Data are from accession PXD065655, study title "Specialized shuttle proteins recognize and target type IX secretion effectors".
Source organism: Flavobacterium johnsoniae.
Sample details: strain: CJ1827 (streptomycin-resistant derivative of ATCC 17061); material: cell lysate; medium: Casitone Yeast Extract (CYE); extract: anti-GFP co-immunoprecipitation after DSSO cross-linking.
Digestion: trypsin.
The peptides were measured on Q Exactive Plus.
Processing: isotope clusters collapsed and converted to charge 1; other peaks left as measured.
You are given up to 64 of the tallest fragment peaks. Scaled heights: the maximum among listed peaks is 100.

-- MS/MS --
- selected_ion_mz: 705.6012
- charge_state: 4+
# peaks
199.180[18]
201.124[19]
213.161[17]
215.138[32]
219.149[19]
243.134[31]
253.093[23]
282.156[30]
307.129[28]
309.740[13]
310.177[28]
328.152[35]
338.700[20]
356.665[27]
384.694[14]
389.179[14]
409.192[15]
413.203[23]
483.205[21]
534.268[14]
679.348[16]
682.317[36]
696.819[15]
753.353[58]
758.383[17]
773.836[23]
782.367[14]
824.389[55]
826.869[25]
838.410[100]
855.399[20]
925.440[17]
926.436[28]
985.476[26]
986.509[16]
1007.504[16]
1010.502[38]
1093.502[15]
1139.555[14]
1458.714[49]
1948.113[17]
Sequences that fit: not identified